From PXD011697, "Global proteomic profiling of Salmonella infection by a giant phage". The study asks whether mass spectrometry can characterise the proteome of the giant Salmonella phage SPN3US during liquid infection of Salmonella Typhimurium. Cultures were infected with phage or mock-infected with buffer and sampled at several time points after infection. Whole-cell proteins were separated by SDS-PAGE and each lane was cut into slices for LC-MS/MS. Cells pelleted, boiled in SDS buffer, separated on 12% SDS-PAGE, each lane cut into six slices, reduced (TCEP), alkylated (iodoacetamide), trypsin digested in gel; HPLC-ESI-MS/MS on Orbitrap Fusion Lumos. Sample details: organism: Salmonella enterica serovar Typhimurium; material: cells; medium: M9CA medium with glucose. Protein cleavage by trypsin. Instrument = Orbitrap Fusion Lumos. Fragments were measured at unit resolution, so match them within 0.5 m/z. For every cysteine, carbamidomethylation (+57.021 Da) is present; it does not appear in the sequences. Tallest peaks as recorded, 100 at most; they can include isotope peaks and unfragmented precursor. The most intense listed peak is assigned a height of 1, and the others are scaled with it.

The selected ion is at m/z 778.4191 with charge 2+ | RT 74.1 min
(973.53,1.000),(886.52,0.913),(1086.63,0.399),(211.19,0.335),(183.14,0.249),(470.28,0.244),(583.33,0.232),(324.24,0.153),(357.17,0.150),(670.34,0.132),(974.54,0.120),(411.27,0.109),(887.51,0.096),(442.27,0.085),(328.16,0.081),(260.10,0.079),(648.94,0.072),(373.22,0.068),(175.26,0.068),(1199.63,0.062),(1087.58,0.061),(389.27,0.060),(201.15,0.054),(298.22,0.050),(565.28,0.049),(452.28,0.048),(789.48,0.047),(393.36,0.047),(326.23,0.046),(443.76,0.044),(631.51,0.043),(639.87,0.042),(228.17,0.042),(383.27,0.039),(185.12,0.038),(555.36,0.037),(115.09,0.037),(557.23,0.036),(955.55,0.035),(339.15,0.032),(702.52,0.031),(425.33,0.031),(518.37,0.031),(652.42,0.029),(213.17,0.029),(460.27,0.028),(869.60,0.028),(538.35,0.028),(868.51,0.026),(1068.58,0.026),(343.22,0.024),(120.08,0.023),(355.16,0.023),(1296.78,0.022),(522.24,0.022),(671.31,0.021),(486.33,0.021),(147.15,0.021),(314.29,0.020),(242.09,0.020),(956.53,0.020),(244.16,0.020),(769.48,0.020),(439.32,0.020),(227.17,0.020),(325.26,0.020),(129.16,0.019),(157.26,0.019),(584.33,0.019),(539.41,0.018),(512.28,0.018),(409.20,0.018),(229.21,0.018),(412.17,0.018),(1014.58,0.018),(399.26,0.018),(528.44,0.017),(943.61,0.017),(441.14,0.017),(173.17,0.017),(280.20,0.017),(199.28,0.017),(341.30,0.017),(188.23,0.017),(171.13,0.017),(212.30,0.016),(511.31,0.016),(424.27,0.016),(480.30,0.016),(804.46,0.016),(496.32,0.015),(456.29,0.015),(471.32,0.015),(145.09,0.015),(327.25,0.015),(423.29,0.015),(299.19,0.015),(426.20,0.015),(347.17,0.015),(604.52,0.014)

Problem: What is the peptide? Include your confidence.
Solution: SGDPLLSPSAIETLR (99%)

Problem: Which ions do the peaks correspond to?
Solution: y1 = 175.26; b3-H2O = 242.09; b3 = 260.10; b4-H2O = 339.15; b4 = 357.17; y3 = 389.27; a5 = 442.27; y8^2 = 443.76; b5-H2O = 452.28; b5 = 470.28; b5 13C = 471.32; y4 = 518.37; a6 = 555.36; b6-H2O = 565.28; b6 = 583.33; b6 13C = 584.33; y5 = 631.51; y12^2 = 648.94; b7-H2O = 652.42; b7 = 670.34; b7 13C = 671.31; y6 = 702.52; y7 = 789.48; y8-H2O = 868.51; y8 = 886.52; y8 13C = 887.51; y9-H2O = 955.55; y9 = 973.53; y9 13C = 974.54; y10-H2O = 1068.58; y10 = 1086.63; y10 13C = 1087.58; y11 = 1199.63; y12 = 1296.78

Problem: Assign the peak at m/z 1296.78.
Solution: The signal at m/z 1296.78 is annotated y12: the last 12 residues (PLLSPSAIETLR), charge 1+.

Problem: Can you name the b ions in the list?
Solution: b3, b4, b5, b6 and b7.

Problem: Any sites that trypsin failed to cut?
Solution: None were missed.

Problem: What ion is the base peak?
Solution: m/z 973.53 is due to y9, that is, the last 9 residues (SPSAIETLR), charge 1+.